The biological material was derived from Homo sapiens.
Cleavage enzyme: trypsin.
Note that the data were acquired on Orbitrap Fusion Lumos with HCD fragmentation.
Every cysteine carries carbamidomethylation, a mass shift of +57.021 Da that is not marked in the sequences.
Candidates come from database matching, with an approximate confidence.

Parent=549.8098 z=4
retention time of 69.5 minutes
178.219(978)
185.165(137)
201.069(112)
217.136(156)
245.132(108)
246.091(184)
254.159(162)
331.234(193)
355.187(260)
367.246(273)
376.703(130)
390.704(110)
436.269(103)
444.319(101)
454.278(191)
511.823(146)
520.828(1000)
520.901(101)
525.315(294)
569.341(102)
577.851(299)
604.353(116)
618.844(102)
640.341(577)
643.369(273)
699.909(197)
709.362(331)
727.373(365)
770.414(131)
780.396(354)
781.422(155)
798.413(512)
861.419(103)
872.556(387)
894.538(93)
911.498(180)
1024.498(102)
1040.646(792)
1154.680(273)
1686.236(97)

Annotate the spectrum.
- y3, 331.234
- y4, 444.319
- y7, 872.556
- y9, 1040.646
- y9(2+), 520.828
- y10, 1154.680
- y10(2+), 577.851
- y11(2+), 643.369
- y12(2+), 699.909
- b2, 254.159
- b3, 367.246
- b4, 454.278
- b5, 525.315
- b6, 640.341
- b7, 727.373
- b8, 798.413
- b9, 911.498
- y9-H2O(2+), 511.823
- y10-NH3(2+), 569.341
- b4-H2O, 436.269
- b7-H2O, 709.362
- b7-H2O(2+), 355.187
- b8-H2O, 780.396
- b8-H2O(2+), 390.704
- a8, 770.414
- int(IM-CO), 217.136
- int(IM), 245.132
- int(MN), 246.091

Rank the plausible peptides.
RPISADSAIMNPASK[GG]VIALK - 99%